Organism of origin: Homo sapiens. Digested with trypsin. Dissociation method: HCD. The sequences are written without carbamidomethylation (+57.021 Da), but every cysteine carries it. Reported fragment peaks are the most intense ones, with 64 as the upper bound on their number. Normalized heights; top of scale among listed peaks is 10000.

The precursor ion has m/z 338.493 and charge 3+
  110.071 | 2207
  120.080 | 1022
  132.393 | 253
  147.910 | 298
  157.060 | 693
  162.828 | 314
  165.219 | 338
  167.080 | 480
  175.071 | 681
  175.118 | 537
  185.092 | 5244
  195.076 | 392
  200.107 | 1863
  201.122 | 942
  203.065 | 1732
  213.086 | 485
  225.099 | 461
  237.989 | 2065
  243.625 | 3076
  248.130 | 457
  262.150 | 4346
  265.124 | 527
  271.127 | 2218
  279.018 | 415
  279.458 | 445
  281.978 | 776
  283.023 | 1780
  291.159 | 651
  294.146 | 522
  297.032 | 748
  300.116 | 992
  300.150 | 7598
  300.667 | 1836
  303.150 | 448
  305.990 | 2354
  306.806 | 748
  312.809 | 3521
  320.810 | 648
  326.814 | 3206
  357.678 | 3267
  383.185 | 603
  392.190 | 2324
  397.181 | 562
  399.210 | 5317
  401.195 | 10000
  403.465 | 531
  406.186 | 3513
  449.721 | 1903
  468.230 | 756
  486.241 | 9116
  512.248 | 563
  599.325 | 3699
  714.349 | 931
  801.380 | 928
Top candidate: DPSDLSHSR
Confidence in the match: 0.99
Modifications: none
Chemical formula: C40H64N14O17
Calculated monoisotopic mass: 1012.4574 Da
Intensity explained: 69%
Source protein: Endonuclease/exonuclease/phosphatase family domain-containing protein 1 (EEPD1, Q7L9B9)
Position in protein: 14-22
Measured neutral mass: 1012.457 Da
Ion assignments: y7²⁺ at 401.195, y4 at 486.241, y8³⁺ at 300.150, y3 at 399.210, a2 at 185.092, y2 at 262.150, y5 at 599.325, y6²⁺ at 357.678, y4²⁺ at 243.625, y7-H2O²⁺ at 392.190, imm H at 110.071, y8²⁺ at 449.721, y3²⁺ at 200.107, internal SD at 203.065, b3 at 300.116, internal LS at 201.122, y6 at 714.349, y7 at 801.380, y4-H2O at 468.230, internal SD-CO at 175.071, y5-H2O²⁺ at 291.159, y1 at 175.118, b2 at 213.086, internal SH at 225.099, b2-H2O at 195.076